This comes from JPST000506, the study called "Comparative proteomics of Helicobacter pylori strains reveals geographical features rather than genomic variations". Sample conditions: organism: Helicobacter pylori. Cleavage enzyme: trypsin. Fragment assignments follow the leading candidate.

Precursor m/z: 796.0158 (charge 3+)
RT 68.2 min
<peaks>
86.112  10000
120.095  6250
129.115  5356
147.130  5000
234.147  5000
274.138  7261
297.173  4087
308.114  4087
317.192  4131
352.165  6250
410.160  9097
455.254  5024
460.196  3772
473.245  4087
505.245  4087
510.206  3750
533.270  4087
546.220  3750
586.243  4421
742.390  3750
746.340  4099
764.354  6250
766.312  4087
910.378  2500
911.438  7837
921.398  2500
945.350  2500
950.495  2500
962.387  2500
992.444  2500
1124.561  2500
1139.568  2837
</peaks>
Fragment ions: y7 911.438; y6 764.354; y2 234.147; y6-H2O 746.340; y4-H2O 473.245; y9 1139.568; b8-NH3 945.350; b8 962.387
Candidates, best first:
1. GFM(+15.99)DFFNSVDADIFC(+57.02)IQESK [very likely, 90%]
Mods: oxidation on M3 and carbamidomethylation on C15
Formula: C106H152N24O35S2
Theoretical neutral mass: 2385.0293 Da
Explained intensity: 24%
Backbone bonds with an ion: 5 of 19
Order not fixed by the main ion series: G1-S8, V9-A11, D12-I13, C15-E18, S19-K20